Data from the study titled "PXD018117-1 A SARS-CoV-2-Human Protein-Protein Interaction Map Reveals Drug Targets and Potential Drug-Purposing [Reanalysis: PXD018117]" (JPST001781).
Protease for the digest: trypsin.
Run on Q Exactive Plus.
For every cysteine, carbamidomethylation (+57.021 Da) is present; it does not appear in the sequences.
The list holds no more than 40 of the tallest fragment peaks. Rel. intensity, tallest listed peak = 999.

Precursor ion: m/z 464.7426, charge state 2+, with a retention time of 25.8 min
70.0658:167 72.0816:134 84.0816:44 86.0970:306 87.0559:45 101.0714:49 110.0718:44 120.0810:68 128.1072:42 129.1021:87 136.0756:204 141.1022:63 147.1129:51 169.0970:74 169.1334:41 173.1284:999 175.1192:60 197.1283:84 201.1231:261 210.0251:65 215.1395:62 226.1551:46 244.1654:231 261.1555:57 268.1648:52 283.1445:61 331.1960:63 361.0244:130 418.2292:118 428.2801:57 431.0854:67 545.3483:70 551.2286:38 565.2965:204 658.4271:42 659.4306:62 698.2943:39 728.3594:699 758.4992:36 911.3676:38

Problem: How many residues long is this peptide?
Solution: Its length is 8 residues.

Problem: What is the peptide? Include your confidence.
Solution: {"SIYFSSPK": "near certain"}

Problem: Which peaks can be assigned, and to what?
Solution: y1 147.1129, y2 244.1654, y3 331.1960, y4 418.2292, y5 565.2965, y6 728.3594, b2 201.1231, y1-H2O 129.1021, y2-H2O 226.1551, a2 173.1284, Imm-P 70.0658, Imm-K-NH3 84.0816, Imm-L/I 86.0970, Imm-F 120.0810, Imm-Y 136.0756